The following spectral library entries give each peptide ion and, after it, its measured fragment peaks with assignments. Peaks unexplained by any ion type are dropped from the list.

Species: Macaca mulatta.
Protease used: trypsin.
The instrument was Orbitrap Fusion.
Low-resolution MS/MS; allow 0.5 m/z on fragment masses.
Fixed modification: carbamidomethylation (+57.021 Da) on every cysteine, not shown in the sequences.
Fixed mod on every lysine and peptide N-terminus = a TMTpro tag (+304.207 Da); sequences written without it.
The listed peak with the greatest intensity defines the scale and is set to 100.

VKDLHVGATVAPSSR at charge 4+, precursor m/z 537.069
446.2, 19% = y4
447.2, 4% = y4 M+1
476.3, 100% = b3 2+
517.3, 22% = y5
518.3, 7% = y5 M+1
597.9, 34% = y12 2+
601.3, 28% = b5 2+
616.4, 15% = y6
617.3, 5% = y6 M+1
717.4, 11% = y7
718.4, 5% = y7 M+1
788.5, 4% = y8
845.5, 23% = y9
846.5, 14% = y9 M+1
944.5, 8% = y10
945.5, 4% = y10 M+1
ID confidence: confident

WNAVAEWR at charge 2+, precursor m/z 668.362
344.1, 7% = y2-NH3
361.2, 54% = y2
491.3, 13% = b1
676.3, 19% = b3
731.3, 8% = y6
775.4, 22% = b4
845.4, 17% = y7
846.4, 20% = b5
975.5, 100% = b6
976.5, 28% = b6 M+1
1161.5, 7% = b7
ID confidence: confident

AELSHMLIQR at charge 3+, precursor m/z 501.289
399.2, 41% = y6 2+
413.0, 44% = b5-H2O 2+
416.2, 26% = y3
421.7, 60% = b5 2+
442.7, 11% = y7 2+
487.7, 15% = b6 2+
495.3, 21% = precursor-H2O 3+
505.3, 15% = b2
529.3, 89% = y4
530.3, 23% = y4 M+1
543.7, 28% = b7 2+
600.3, 13% = b8 2+ or b3-H2O
618.4, 30% = b3
619.3, 7% = b3 M+1
660.3, 100% = y5
661.4, 34% = y5 M+1
664.8, 7% = b9 2+
705.4, 65% = b4
706.4, 21% = b4 M+1
797.4, 12% = y6
ID confidence: confident